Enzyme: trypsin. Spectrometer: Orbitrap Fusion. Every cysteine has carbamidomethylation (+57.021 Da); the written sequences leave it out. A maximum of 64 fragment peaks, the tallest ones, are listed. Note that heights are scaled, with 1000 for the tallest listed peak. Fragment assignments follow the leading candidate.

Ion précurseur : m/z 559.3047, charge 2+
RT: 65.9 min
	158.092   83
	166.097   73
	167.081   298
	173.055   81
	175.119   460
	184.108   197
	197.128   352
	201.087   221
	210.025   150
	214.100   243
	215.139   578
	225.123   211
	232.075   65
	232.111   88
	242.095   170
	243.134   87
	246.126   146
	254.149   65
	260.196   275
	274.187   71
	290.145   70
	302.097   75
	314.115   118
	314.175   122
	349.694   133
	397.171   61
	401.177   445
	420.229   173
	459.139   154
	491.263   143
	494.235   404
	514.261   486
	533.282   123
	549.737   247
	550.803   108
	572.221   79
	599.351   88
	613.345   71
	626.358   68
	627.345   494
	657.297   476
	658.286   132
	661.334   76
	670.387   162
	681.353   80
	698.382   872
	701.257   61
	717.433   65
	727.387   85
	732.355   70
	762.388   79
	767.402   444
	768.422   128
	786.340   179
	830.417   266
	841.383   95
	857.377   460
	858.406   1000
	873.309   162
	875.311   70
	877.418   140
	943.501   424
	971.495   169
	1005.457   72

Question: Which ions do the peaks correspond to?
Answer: 260.196 [y2+] | 314.175 [b5++] | 349.694 [b6++] | 401.177 [b3+] | 420.229 [y3+] | 491.263 [y4+] | 514.261 [b4+] | 599.351 [a5+] | 627.345 [b5+] | 670.387 [a6+] | 681.353 [b6-NH3+] | 698.382 [b6+] | 717.433 [y6+] | 830.417 [a7+] | 841.383 [b7-NH3+] | 858.406 [b7+] | 943.501 [a8+] | 971.495 [b8+]

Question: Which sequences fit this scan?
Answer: REDIIACIK (secure, 99%)